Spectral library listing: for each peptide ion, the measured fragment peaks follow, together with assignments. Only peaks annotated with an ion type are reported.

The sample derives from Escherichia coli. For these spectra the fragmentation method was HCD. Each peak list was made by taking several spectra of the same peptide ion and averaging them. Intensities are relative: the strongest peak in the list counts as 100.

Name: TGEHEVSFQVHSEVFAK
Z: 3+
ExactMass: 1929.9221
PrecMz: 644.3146
peak_list:
  - [101.072, 20.8, "imm Q"]
  - [102.055, 14.1, "imm E"]
  - [110.072, 100.0, "imm H"]
  - [120.081, 63.8, "imm F"]
  - [129.102, 79.6, "y1-H2O+"]
  - [130.086, 49.7, "y1-NH3+"]
  - [147.113, 79.8, "y1+"]
  - [159.076, 14.9, "b2+"]
  - [200.139, 11.1, "y2-H2O+"]
  - [201.123, 17.6, "y2-NH3+"]
  - [218.150, 37.5, "y2+"]
  - [276.132, 11.2, "FQ internal"]
  - [365.221, 17.2, "y3+"]
  - [397.182, 10.2, "a4+"]
  - [409.215, 42.5, "y7++"]
  - [425.177, 20.8, "b4+"]
  - [435.194, 4.7, "b8-H2O++"]
  - [548.611, 41.6, "y14+++"]
  - [554.217, 25.9, "b5+"]
  - [610.627, 14.0, "y16+++"]
  - [626.275, 19.0, "b11++"]
  - [638.310, 33.6, "prec-H2O+++"]
  - [639.823, 18.1, "y11++"]
  - [640.324, 21.7, "y11++ isotope"]
  - [653.287, 25.8, "b6+"]
  - [669.802, 10.7, "b12++"]
  - [680.361, 52.1, "y6+"]
  - [689.354, 16.9, "y12++"]
  - [725.317, 14.5, "b13-H2O++"]
  - [734.326, 46.7, "b13++"]
  - [740.318, 18.2, "b7+"]
  - [745.365, 10.1, "y13-NH3++"]
  - [753.884, 17.7, "y13++"]
  - [783.864, 42.2, "b14++"]
  - [817.419, 54.6, "y7+"]
  - [818.410, 21.3, "y7+ isotope"]
  - [822.404, 17.2, "y14++"]
  - [857.393, 20.5, "b15++"]
  - [869.370, 14.6, "b8-H2O+"]
  - [887.383, 14.7, "b8+"]
  - [916.478, 19.6, "y8+"]
  - [1015.453, 32.4, "b9+"]
  - [1114.520, 22.3, "b10+"]
Probability: 99%

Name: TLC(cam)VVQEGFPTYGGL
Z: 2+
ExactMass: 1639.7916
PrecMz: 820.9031
peak_list:
  - [101.071, 16.5, "imm Q"]
  - [120.081, 30.7, "imm F"]
  - [132.102, 31.4, "y1+"]
  - [133.043, 29.6, "imm C(cam)"]
  - [136.076, 79.2, "imm Y"]
  - [171.113, 16.7, "y2-H2O+"]
  - [181.097, 29.5, "PT-H2O internal"]
  - [187.144, 28.2, "a2+"]
  - [189.123, 29.2, "y2+"]
  - [199.108, 20.9, "PT internal"]
  - [215.139, 20.2, "b2+"]
  - [221.092, 17.3, "YG internal"]
  - [228.135, 10.8, "y3-H2O+"]
  - [232.111, 13.2, "C(cam)V-CO internal"]
  - [246.145, 17.9, "y3+"]
  - [258.108, 7.2, "QE internal"]
  - [260.106, 17.4, "C(cam)V internal"]
  - [278.113, 15.4, "YGG internal"]
  - [315.130, 10.0, "QEG internal"]
  - [344.159, 14.6, "PTY-H2O internal"]
  - [359.176, 13.6, "C(cam)VV internal"]
  - [362.172, 8.6, "PTY internal"]
  - [373.189, 6.2, "LC(cam)V internal"]
  - [375.169, 31.7, "b3+"]
  - [409.209, 30.1, "y4+"]
  - [419.192, 12.3, "PTYG internal"]
  - [456.229, 8.7, "b4-H2O+"]
  - [474.237, 22.5, "b4+"]
  - [476.213, 7.2, "PTYGG internal"]
  - [555.296, 9.7, "b5-H2O+"]
  - [573.311, 6.7, "b5+"]
  - [589.298, 6.6, "y6-H2O+"]
  - [607.309, 100.0, "y6+"]
  - [683.359, 5.9, "b6-H2O+"]
  - [887.426, 7.6, "b8+"]
  - [1034.500, 6.9, "b9+"]
Probability: 99%

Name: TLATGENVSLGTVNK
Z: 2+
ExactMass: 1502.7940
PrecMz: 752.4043
peak_list:
  - [129.102, 12.4, "y1-H2O+"]
  - [130.086, 4.4, "y1-NH3+"]
  - [145.097, 4.4, "AT-CO internal"]
  - [147.113, 10.0, "y1+"]
  - [173.092, 8.4, "AT internal"]
  - [187.072, 3.4, "GE internal"]
  - [187.144, 100.0, "a2+"]
  - [215.139, 63.3, "b2+"]
  - [243.145, 2.0, "y2-H2O+"]
  - [244.093, 1.9, "EN internal"]
  - [244.129, 3.9, "y2-NH3+"]
  - [261.156, 18.6, "y2+"]
  - [268.165, 2.9, "b3-H2O+"]
  - [286.176, 16.1, "b3+"]
  - [288.119, 3.0, "TGE internal"]
  - [301.114, 3.2, "GEN internal"]
  - [360.224, 6.9, "y3+"]
  - [369.213, 2.4, "b4-H2O+"]
  - [387.223, 2.9, "b4+"]
  - [402.162, 2.9, "TGEN internal"]
  - [426.234, 2.2, "b5-H2O+"]
  - [461.272, 5.6, "y4+"]
  - [500.282, 2.3, "y5-H2O+"]
  - [518.293, 22.2, "y5+"]
  - [555.279, 2.1, "b6-H2O+"]
  - [631.377, 11.6, "y6+"]
  - [636.332, 4.1, "y13-H2O++"]
  - [700.398, 2.5, "y7-H2O+"]
  - [718.408, 35.4, "y7+"]
  - [817.476, 8.8, "y8+"]
  - [914.496, 2.0, "y9-NH3+"]
  - [931.521, 13.5, "y9+"]
  - [1060.561, 6.3, "y10+"]
  - [1099.564, 21.2, "y11-H2O+"]
  - [1117.583, 20.2, "y11+"]
  - [1200.620, 2.4, "y12-H2O+"]
  - [1218.630, 17.1, "y12+"]
  - [1271.655, 5.2, "y13-H2O+"]
  - [1289.667, 17.8, "y13+"]
Probability: 99%

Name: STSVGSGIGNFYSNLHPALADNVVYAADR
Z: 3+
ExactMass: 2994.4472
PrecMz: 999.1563
peak_list:
  - [258.110, 57.4, "b3-H2O+"]
  - [276.120, 10.6, "b3+"]
  - [329.146, 2.7, "DNV internal"]
  - [339.167, 4.3, "y6-NH3++"]
  - [357.178, 19.4, "b4-H2O+"]
  - [414.199, 4.9, "b5-H2O+"]
  - [452.227, 3.4, "SNLH internal"]
  - [558.254, 6.8, "b7-H2O+"]
  - [576.267, 3.7, "b7+"]
  - [595.285, 10.8, "y5+"]
  - [671.337, 4.5, "b8-H2O+"]
  - [687.857, 6.1, "y13++"]
  - [694.354, 9.3, "y6+"]
  - [747.380, 5.0, "y14-H2O++"]
  - [756.386, 6.4, "y14++"]
  - [907.466, 18.7, "y8+"]
  - [913.467, 10.4, "y17++"]
  - [994.999, 13.6, "y18++"]
  - [1022.494, 7.5, "y9+"]
  - [1068.533, 11.8, "y19++"]
  - [1093.529, 14.3, "y10+"]
  - [1125.558, 10.3, "y20++"]
  - [1145.557, 7.2, "y21-NH3++"]
  - [1154.072, 53.2, "y21++"]
  - [1206.614, 7.6, "y11+"]
  - [1210.612, 10.7, "y22++"]
  - [1230.596, 6.0, "y23-NH3++"]
  - [1239.122, 21.4, "y23++"]
  - [1277.651, 5.9, "y12+"]
  - [1282.636, 14.3, "b25++"]
  - [1302.141, 5.2, "y25-H2O++"]
  - [1302.638, 11.5, "y25-NH3++"]
  - [1311.145, 38.1, "y25++"]
  - [1360.677, 4.9, "y26++"]
  - [1374.707, 100.0, "y13+"]
  - [1511.766, 20.1, "y14+"]
  - [1624.840, 3.6, "y15+"]
Probability: 99%